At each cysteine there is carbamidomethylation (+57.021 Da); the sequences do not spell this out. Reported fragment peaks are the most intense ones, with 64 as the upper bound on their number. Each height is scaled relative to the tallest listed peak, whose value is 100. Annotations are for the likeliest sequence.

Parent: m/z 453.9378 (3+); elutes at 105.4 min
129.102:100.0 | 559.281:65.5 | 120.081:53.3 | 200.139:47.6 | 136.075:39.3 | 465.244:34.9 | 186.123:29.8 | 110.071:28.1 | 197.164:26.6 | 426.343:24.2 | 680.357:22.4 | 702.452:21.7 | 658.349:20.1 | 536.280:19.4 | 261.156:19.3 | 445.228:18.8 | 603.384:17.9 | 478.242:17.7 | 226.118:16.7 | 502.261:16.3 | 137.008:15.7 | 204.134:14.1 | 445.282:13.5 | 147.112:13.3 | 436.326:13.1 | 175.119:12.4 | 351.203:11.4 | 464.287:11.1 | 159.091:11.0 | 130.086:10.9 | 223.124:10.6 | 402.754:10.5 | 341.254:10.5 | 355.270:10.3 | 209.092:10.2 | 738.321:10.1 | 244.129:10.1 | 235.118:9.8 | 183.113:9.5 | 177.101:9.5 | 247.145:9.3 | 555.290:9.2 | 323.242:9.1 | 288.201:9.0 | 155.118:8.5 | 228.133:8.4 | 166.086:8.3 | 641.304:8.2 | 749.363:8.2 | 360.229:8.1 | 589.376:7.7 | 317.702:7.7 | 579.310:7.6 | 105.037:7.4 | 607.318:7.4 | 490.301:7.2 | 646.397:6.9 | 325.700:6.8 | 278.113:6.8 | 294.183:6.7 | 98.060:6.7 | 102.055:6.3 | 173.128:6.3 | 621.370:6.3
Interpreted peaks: 147.112 = y1, 204.134 = y2, 223.124 = y5 2+, 502.261 = y6, 559.281 = y7, 658.349 = y8, 603.384 = b5, 702.452 = b6, 129.102 = y1-H2O, 130.086 = y1-NH3, 186.123 = y2-H2O, 166.086 = y4-NH3 2+, 621.370 = y13-NH3 2+, 355.270 = int. KII, 360.229 = int. IFV, 120.081 = imm(F)
Suggested sequence: TKIIFVVGGPGSGK
Reliability: high, 98%
Competing matches: nothing close
PTMs: none
Elemental formula: C63H106N16O17
Precursor mass error: -0.5 ppm
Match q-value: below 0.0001
Likely also present: KWYYNAAGFNK, charge 3, m/z 454.56; its peaks: 261.156 = y2, 465.244 = y4, 478.242 = b3, 536.280 = y5, 607.318 = y6, 641.304 = b4

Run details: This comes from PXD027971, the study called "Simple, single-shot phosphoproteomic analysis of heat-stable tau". Species in the dataset: Macaca mulatta and Rattus norvegicus. The sample: material: dorsolateral prefrontal cortex; time: 25.3 years of age; age group: aged; extract: heat-stable fraction, total lysate (unenriched). Proteins were proteolysed with trypsin. MS/MS acquired on Q Exactive.